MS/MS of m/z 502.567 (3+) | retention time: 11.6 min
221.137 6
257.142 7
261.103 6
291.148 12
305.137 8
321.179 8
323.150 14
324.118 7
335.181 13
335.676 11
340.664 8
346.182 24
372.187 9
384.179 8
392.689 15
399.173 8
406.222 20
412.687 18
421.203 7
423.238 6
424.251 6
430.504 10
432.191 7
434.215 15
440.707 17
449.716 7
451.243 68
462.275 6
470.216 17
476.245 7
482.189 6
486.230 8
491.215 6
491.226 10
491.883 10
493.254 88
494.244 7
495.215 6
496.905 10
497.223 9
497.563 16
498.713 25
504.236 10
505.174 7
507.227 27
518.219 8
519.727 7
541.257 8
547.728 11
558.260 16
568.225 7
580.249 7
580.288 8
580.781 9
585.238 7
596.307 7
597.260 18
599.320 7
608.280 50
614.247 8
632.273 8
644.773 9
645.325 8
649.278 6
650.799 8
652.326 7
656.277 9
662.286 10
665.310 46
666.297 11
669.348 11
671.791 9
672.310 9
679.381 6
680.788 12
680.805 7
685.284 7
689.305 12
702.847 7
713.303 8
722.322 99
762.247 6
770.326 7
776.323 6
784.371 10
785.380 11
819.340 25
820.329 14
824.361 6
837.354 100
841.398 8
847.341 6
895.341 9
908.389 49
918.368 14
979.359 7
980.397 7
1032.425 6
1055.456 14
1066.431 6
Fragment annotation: y_3 +GNR (346.182); y_4 +F (493.254); y_5 +D (608.280); y_6 +G (665.310); y_7 +G (722.322); y_8 +D (837.354); y_9 +A (908.389); y_10 +F (1055.456); y_13^2 +ANH (689.305); b_4 (451.243); b_6 +FA (669.348); b_6^2 (335.181); b_7 +D (784.371); b_7^2 (392.689); b_8 +G (841.398); b_8^2 (421.203); b_9^2 +G (449.716); b_10^2 +D (507.227); b_13^2 +FGN (666.297); y_8-H2O (819.340); y_8-NH3 (820.329); y_10-NH3^2 (519.727); y_12-H2O^2 (644.773); y_13-NH3^2 (680.788); b_4-NH3 (434.215); b_5-NH3^2 (291.148); b_6-NH3 (652.326); b_7-NH3^2 (384.179); b_8-NH3 (824.361); b_8-NH3^2 (412.687); b_9-H2O^2 (440.707); b_10-NH3^2 (498.713); int(ANH) (323.150); int(ANHF) (470.216)
Interpretation: KANHFADGGDFGNR (confidence 99%)
Molecular formula: C64H92N22O21; Share of listed intensity explained: 61%; Cleavages seen: 10 of 13; Measured neutral mass: 1504.679 Da; Order not shown by the fragments: A2-H4, G12-N13

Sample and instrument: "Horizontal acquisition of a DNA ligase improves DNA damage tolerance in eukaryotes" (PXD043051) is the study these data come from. The sample derives from Adineta vaga. Recorded for this sample: material: whole animal soluble protein extract. Enzymatic digestion was performed using trypsin. Spectrometer: timsTOF Pro.